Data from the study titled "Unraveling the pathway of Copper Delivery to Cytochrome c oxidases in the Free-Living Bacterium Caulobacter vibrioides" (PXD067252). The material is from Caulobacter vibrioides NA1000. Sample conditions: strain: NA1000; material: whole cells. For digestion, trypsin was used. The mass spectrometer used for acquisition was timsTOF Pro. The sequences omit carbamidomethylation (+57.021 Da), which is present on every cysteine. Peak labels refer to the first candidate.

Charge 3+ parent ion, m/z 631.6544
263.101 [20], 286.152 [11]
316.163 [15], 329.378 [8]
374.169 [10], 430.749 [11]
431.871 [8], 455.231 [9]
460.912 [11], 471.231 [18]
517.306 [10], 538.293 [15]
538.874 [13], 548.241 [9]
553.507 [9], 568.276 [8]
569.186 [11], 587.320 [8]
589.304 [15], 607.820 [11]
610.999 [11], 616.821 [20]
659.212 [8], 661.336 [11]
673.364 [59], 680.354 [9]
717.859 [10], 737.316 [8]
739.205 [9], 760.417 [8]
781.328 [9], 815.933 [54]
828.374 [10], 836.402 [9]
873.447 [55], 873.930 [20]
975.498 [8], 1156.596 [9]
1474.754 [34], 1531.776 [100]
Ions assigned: 589.304 y(5), 975.498 y(9), 616.821 y(11)^2, 673.364 y(12)^2, 1474.754 y(13), 1531.776 y(14), 815.933 y(15)^2, 873.447 y(16)^2, 263.101 b(2), 548.241 b(5), 286.152 y(5)-H2O^2, 607.820 y(11)-H2O^2
Top candidate: FDVGEITRTDVAQSQAR [secure, 99%]
Calculated monoisotopic mass: 1891.9388 Da; Precursor error: +1.4 ppm; Bond coverage: 8 of 16; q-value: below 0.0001; From protein: Type I secretion outer membrane protein rsaFb (rsaFb, A0A0H3C7S5); Observed mass: 1891.941 Da; Order taken from the database: T7-R8, T9-A12, Q13-R17